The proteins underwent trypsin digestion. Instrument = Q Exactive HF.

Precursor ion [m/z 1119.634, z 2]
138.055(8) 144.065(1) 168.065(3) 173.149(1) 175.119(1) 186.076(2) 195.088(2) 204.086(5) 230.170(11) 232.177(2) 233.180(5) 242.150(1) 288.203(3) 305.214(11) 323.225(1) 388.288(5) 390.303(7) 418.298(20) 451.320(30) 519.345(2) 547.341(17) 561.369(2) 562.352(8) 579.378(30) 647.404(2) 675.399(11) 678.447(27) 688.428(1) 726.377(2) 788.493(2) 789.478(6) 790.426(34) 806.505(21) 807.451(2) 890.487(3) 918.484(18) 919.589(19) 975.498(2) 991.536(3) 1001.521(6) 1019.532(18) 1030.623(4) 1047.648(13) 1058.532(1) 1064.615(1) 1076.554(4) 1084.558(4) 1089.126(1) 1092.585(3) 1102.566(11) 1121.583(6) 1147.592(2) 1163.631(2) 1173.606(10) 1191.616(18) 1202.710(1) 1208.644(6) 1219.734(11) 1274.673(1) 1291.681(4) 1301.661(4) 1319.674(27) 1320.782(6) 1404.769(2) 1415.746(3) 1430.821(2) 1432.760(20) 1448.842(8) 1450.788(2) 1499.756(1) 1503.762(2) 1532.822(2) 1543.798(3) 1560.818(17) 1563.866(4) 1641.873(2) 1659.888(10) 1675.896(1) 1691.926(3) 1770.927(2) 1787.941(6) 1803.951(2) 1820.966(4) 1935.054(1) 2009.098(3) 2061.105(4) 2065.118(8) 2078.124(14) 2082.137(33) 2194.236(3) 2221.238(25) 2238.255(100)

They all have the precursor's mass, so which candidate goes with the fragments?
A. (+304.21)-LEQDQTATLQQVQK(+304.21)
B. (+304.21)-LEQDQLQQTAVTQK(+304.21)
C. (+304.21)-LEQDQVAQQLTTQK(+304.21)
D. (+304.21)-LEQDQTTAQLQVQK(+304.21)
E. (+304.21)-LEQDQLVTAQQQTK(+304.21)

Choice D, (+304.21)-LEQDQTTAQLQVQK(+304.21). b and y ions with a match: 22 for A, 14 for B, 14 for C, 24 for D and 12 for E.

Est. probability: 0.99
Matched peaks: 2238.255 precursor, 790.426 b4, 579.378 y2, 451.320 y1, 1319.674 b9, 678.447 y3, 806.505 y4, 418.298 b1, 1432.760 b10, 919.589 y5, 1191.616 b8, 918.484 b5, 1019.532 b6, 547.341 b2, 1560.818 b11, 1047.648 y6, 305.214 whole tag, 1219.734 y8, 1102.566 b7-H2O, 675.399 b3, 1173.606 b8-H2O, 1659.888 b12, 1448.842 y10, 562.352 y2-NH3, 390.303 a1, 1787.941 b13, 1320.782 y9, 789.478 y4-NH3, 1001.521 b6-H2O, 1563.866 y11, 1301.661 b9-H2O, 1291.681 a9, 1030.623 y6-NH3, 1820.966 y13, 1543.798 b11-NH3, 1691.926 y12, 890.487 a5, 991.536 a6, 1532.822 a11, 561.369 y2-H2O, 1430.821 y10-H2O, 519.345 a2, 647.404 a3, 1803.951 y13-NH3, 788.493 y4-H2O, 1404.769 a10, 1641.873 b12-H2O, 1770.927 b13-NH3, 242.150 int QL, 1202.710 y8-NH3